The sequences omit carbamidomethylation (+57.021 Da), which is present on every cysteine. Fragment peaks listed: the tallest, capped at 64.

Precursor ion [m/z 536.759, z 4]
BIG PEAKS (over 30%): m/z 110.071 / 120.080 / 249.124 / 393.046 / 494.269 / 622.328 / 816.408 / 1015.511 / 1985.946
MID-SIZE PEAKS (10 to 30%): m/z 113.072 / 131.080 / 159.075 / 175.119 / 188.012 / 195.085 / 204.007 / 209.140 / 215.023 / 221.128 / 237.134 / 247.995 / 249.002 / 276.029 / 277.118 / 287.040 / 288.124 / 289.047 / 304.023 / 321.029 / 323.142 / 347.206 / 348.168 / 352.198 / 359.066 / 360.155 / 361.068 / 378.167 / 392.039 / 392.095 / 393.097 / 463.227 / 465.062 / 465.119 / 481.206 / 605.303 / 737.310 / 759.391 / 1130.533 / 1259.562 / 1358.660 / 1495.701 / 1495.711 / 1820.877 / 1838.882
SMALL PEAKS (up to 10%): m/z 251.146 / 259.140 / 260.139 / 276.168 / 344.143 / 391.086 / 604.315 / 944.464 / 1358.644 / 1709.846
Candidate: GTFETIHVEDAQGHQFATR
Reliability: 99%
Other possibilities: n/a
Backbone bonds with an ion: 16 of 18
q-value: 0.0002
Precursor neutral mass: 2143.007 Da
Residues the ladder does not order: G1-T2, T5-I6
Peak annotations: 120.080 (F immonium), 110.071 (H immonium), 622.328 (y5), 816.408 (y7), 494.269 (y4), 249.124 (internal TF), 1985.946 (y17), 1015.511 (y9), 1259.562 (y11), 277.118 (internal FE), 209.140 (internal HV-28), 159.075 (b2), 131.080 (a2), 237.134 (internal HV), 378.167 (internal TFE), 360.155 (internal TFE-18), 481.206 (internal HVED), 759.391 (y6), 347.206 (y3), 1130.533 (y10), 1838.882 (y16), 605.303 (y5-17), 221.128 (internal TF-28), 1820.877 (y16-18), 352.198 (internal TIH), 175.119 (y1), 1495.701 (y13), 344.143 (internal VED), 1358.644 (y12), 1709.846 (y15), 276.168 (y2), 259.140 (y2-17), 604.315 (y5-18), 944.464 (y8)

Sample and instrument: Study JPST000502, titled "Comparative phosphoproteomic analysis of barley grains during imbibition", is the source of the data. The proteins had been digested by trypsin. Which instrument? TripleTOF 5600.